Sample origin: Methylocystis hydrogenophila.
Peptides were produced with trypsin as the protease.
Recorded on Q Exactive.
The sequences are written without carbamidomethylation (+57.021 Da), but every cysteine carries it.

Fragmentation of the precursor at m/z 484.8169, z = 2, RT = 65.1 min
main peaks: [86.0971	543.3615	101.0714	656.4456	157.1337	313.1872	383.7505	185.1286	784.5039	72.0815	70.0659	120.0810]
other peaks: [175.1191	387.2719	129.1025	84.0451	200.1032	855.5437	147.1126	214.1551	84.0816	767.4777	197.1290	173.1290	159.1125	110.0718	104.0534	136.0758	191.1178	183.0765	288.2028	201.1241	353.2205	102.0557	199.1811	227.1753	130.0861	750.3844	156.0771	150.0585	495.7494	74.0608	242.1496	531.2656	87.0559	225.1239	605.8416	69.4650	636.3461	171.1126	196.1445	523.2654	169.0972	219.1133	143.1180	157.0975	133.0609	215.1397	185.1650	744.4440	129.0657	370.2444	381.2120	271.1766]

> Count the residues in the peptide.
Its length is 9 residues.

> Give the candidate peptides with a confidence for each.
LAQIGVVLR
Certainty: secure

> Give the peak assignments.
| m/z | ion |
|---|---|
| 175.1191 | y1 |
| 288.2028 | y2 |
| 387.2719 | y3 |
| 543.3615 | y5 |
| 656.4456 | y6 |
| 784.5039 | y7 |
| 855.5437 | y8 |
| 185.1286 | b2 |
| 313.1872 | b3 |
| 271.1766 | y2-NH3 |
| 370.2444 | y3-NH3 |
| 767.4777 | y7-NH3 |
| 157.1337 | a2 |
| 129.1025 | internal-GV-CO |
| 143.1180 | internal-IG-CO |
| 157.0975 | internal-GV |
| 171.1126 | internal-IG |
| 200.1032 | internal-AQ |
| 214.1551 | internal-QI-CO |
| 242.1496 | internal-QI |
| 72.0815 | V immonium |
| 84.0451 | Q-NH3 immonium |
| 86.0971 | L/I immonium |
| 101.0714 | Q immonium |

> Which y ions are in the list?
y1, y2, y3, y5, y6, y7 and y8.

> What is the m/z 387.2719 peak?
The annotation at m/z 387.2719 is y3, which stands for the last 3 residues (VLR), charge 1+.